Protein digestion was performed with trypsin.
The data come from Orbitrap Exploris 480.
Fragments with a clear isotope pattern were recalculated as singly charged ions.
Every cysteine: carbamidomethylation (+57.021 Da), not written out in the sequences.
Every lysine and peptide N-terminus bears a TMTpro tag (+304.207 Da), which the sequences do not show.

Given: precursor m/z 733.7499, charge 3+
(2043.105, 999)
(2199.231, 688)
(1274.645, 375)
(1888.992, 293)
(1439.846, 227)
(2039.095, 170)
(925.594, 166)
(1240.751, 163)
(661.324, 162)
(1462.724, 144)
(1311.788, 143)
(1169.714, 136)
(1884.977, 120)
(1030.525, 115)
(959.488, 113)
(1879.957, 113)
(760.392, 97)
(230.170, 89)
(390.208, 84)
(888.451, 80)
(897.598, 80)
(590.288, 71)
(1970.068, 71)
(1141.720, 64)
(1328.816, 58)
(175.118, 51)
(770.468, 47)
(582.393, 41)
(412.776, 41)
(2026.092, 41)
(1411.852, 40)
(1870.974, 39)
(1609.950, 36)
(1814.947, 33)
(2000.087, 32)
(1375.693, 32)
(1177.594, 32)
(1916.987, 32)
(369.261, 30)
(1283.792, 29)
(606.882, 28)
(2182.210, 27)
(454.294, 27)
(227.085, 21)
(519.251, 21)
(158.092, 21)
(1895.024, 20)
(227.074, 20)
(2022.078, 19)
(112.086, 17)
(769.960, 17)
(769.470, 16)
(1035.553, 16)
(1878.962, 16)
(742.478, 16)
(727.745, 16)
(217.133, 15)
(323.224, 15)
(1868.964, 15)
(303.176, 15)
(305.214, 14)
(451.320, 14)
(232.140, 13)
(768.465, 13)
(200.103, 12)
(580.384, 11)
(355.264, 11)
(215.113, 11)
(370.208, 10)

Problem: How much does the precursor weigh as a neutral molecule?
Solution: 2198.228 Da [(m/z − 1.00728) × 3].

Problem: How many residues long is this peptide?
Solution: Residue count: 16.

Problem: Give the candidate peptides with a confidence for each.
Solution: KSTPFAAQVAAESAGR
Match probability: 0.99
Could also be: none

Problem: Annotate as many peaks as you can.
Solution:
p: 2199.231
y13: 1274.645
b8: 1439.846
b3: 925.594
b6: 1240.751
y7: 661.324
y15: 1462.724
b7: 1311.788
b5: 1169.714
y11: 1030.525
y10: 959.488
y8: 760.392
y4: 390.208
y9: 888.451
a3: 897.598
y6: 590.288
a5: 1141.720
y1: 175.118
b2^2+: 412.776
a8: 1411.852
b10: 1609.950
y14: 1375.693
y12: 1177.594
b1^2+: 369.261
a7: 1283.792
b3-18^2+: 454.294
y5: 519.251
y1-17: 158.092
imm R-17: 112.086
b9^2+: 769.960
p-18^3+: 727.745
y3: 303.176
intact tag: 305.214
y2: 232.140
AQ internal: 200.103
y2-17: 215.113
AAQV internal: 370.208

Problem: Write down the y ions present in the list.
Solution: y1, y2, y3, y4, y5, y6, y7, y8, y9, y10, y11, y12, y13, y14 and y15.